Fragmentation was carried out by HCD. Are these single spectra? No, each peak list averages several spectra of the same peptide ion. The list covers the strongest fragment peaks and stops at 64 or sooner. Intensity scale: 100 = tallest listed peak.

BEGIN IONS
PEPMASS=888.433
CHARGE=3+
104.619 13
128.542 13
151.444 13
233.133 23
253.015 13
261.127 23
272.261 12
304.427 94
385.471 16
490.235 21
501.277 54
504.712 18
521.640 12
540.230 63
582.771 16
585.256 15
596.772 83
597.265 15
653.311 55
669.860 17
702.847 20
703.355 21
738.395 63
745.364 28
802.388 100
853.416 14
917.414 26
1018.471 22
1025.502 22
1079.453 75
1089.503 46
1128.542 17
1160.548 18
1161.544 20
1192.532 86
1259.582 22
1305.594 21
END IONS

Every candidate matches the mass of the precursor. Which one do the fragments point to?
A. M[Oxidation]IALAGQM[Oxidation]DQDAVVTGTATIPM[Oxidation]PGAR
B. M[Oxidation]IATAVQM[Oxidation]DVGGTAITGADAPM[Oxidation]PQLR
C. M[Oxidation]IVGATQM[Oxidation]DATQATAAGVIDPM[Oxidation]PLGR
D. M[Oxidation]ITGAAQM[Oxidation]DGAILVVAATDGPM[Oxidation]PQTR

D
b and y ion matches: 1 for A, 1 for B, 1 for C and 13 for D.

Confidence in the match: 99%
Ion assignments: a(2) = 233.133, b(2) = 261.127, b(5) = 490.235, y(4) = 501.277, y(7)-CH4SO = 738.395, y(6) = 745.364, y(7) = 802.388, y(8)-CH4SO = 853.416, y(8) = 917.414, y(9) = 1018.471, y(10)-CH4SO = 1025.502, b(11) = 1079.453, y(10) = 1089.503, b(12)-CH4SO = 1128.542, y(11) = 1160.548, y(11) 13C = 1161.544, b(12) = 1192.532, y(12) = 1259.582, b(13) = 1305.594